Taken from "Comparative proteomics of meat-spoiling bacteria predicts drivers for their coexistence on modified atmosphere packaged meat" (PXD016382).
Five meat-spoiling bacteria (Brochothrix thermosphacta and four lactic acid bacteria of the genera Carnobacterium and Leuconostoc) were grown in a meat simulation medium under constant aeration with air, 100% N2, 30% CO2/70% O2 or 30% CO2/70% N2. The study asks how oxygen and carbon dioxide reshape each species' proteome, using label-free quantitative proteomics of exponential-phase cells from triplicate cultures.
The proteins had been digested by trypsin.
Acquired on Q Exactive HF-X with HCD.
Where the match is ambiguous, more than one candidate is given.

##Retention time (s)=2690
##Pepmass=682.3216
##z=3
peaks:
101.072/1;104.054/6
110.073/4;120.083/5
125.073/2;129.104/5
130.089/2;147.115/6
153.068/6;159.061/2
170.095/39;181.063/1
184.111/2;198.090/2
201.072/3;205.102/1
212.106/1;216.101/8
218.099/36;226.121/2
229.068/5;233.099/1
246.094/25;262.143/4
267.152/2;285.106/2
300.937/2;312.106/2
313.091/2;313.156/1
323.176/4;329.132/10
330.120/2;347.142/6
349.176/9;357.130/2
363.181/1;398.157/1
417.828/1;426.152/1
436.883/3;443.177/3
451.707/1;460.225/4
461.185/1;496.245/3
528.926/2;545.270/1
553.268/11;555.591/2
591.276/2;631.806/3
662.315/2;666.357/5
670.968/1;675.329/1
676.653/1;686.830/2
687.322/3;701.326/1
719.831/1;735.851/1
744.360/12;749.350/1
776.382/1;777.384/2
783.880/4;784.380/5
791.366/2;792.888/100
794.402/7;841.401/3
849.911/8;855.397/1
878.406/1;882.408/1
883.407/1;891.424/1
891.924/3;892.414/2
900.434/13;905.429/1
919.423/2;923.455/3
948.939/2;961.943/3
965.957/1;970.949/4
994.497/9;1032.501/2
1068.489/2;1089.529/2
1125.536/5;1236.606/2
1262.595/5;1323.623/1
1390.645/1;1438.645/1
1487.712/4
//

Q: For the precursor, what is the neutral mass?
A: By the relation M = (m/z − 1.00728) × 3, M is 2043.943 Da.

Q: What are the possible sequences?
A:
#1 NMTNPPQHMAEQLGFSDK: confident, 99%

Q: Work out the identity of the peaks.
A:
ion	m/z
y14++	792.888
a2	218.099
b2	246.094
y16++	900.434
y13++	744.360
y5	553.268
b3-H2O	329.132
y3	349.176
y9	994.497
y15++	849.911
int TN	216.101
b3	347.142
M immonium	104.054
y1	147.115
y10	1125.536
y14-NH3++	784.380
b2-NH3	229.068
F immonium	120.083
y11	1262.595
y6	666.357
y1-H2O	129.104
y2	262.143
y13	1487.712
y14-H2O++	783.880
int PPQ	323.176
H immonium	110.073
b4-H2O	443.177
y8	923.455
y15-NH3++	841.401
y4	496.245
y16-NH3++	891.924
y12-NH3++	687.322
y11++	631.806
int PPQHM	591.276
int PQ	226.121
b3-NH3	330.120
y1-NH3	130.089
int TN-H2O	198.090
int NP-CO	184.111
b16++	892.414
y7-NH3	777.384
int PPQHMA	662.315
y12-H2O++	686.830
y16-H2O++	891.424
int NP	212.106
int PQH	363.181
Q immonium	101.072
b16-H2O++	883.407
y12	1390.645
int MT-CO	205.102
b8-H2O++	451.707
int MT	233.099
y13-NH3++	735.851
prec-NH3+++	676.653
y17++	965.957
b4	461.185
int TNP	313.156

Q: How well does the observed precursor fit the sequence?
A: Theory gives m/z 682.3120; the error is then +14.0 ppm.

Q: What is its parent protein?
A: DUF1440 domain-containing protein (KIJ07_00785, A0ABS7V0S3, Leuconostoc gelidum), residues 48 to 65 (not unique: other genes encoding it, 2).

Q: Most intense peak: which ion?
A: The peak at m/z 792.888 comes from y14++, that is, the last 14 residues (PPQHMAEQLGFSDK), charge 2+.

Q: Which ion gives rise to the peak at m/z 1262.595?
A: Ion y11 is the peak at m/z 1262.595: the last 11 residues (HMAEQLGFSDK), charge 1+.